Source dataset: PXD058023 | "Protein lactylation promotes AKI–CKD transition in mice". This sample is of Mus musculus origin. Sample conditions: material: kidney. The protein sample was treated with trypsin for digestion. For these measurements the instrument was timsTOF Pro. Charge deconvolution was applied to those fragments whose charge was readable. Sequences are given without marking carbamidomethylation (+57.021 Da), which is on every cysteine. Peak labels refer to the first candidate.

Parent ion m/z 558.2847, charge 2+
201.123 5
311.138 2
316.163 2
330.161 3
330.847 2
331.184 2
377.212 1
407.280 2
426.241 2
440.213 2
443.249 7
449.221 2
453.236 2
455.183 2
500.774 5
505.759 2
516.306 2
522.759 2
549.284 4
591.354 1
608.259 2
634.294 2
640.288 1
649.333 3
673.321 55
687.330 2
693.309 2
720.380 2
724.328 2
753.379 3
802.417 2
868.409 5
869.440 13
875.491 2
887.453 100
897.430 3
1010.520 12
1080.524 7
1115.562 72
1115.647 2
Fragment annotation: {"887.45": "y6", "1115.56": "prec", "673.32": "y5", "869.44": "y6-H2O", "443.25": "b3", "201.12": "a2", "868.41": "b6", "500.77": "y7^2", "549.28": "prec-H2O^2", "311.14": "int. YF"}
Best candidate: DLK[+86.0368]DYFTK
How sure: 90%
Modifications: hydroxyisobutyrylation on K3
Formula: C52H78N10O17
Precursor error: +0.2 ppm
Share of listed intensity explained: 78%
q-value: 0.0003
Protein match: Heterogeneous nuclear ribonucleoprotein A/B (Hnrnpab, Q99020)
Organism: Mus musculus
Measured neutral mass: 1114.555 Da
Residues the ladder does not order: D4-F6, T7-K8